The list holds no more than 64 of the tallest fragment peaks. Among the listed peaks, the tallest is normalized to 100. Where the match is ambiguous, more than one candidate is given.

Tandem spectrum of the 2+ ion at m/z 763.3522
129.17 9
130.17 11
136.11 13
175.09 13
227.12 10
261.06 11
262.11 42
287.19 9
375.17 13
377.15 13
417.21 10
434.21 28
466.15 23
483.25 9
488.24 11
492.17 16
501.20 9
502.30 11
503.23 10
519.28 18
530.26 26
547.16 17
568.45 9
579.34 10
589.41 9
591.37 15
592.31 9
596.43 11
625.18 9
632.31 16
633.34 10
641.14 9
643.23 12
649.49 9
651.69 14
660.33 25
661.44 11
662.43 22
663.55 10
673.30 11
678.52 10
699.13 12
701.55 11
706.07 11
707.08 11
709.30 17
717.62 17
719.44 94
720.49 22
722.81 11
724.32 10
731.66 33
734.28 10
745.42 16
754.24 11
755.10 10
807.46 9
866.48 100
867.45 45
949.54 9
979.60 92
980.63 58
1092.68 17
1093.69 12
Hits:
- GDNM[Oxidation]ILFGAVDDSR [99%]
PTMs: oxidation on M4
Molecular formula: C63H100N18O24S
Calculated monoisotopic mass: 1524.6879 Da
Mass error: +1.3 ppm
Explained intensity: 62%
Bonds covered: 11 of 13
Annotated peaks: 175.09 (y1 +R), 262.11 (y2 +S), 377.15 (y3 +D), 492.17 (y4 +D), 591.37 (y5 +V), 662.43 (y6 +A), 719.44 (y7 +G), 866.48 (y8 +F), 979.60 (y9 +L), 1092.68 (y10 +I), 287.19 (b3 +GDN), 434.21 (b4 +M[Oxidation]), 660.33 (b6 +IL), 807.46 (b7 +F), 417.21 (b4-NH3), 530.26 (b5-NH3), 519.28 (a5), 632.31 (a6), 547.16 (b5 or y10(2+)), 661.44 (b6 iso1), 663.55 (y6 iso1), 720.49 (y7 iso1), 867.45 (y8 iso1), 980.63 (y9 iso1), 1093.69 (y10 iso1)

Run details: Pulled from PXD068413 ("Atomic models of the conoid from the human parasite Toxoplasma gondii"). Species of origin: Toxoplasma gondii. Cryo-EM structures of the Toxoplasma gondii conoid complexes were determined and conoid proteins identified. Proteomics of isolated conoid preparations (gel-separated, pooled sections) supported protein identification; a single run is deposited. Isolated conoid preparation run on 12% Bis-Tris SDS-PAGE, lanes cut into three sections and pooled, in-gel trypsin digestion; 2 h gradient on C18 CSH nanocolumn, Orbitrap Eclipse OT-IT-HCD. Proteolysis was carried out with trypsin. The instrument was Orbitrap Eclipse. Fragment masses are of low resolution, good to about 0.5 m/z.